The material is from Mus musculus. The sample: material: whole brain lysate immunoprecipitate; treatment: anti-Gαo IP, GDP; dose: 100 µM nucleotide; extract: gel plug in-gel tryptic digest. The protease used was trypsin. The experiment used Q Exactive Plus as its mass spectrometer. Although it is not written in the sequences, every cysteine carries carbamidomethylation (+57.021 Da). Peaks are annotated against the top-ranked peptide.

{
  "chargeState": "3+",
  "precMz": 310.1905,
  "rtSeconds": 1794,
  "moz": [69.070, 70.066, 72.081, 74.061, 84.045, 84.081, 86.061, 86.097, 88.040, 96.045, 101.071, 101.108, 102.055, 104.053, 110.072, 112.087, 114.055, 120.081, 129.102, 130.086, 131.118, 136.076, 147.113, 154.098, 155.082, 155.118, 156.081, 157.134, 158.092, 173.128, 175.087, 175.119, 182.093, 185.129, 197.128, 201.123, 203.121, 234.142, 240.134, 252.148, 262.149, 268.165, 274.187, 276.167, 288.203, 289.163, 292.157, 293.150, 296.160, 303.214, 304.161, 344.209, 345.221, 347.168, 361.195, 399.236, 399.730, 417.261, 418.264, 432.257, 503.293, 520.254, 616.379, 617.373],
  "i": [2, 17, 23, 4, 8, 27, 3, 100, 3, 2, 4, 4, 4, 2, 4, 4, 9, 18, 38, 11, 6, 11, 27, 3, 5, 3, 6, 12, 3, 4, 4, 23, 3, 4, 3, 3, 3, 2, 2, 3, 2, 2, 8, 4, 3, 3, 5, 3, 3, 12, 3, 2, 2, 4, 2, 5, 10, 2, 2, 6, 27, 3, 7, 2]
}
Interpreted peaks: y1 +R (175.119); y2 +K (303.214); y3 +E (432.257); y4 +A (503.293); y4^2 (252.148); y5 +I (616.379); y6^2 +A (344.209); y1-NH3 (158.092); y7-H2O^2 (399.236); y7-NH3^2 (399.730); b3-NH3 (296.160); Imm-E-H2O (84.045); Imm-K-NH3 (84.081); Imm-L/I (86.097); Imm-Q (101.071); Imm-K (101.108); Imm-E (102.055); Imm-R-NH3 (112.087)
Suggested sequence: LQAIAEKR
P(correct): 90%
Theoretical neutral mass: 927.5502 Da; Mass error: -0.5 ppm; Intensity explained: 47%; Bonds covered: 6 of 7; Observed mass: 927.550 Da; Order taken from the database: L1-Q2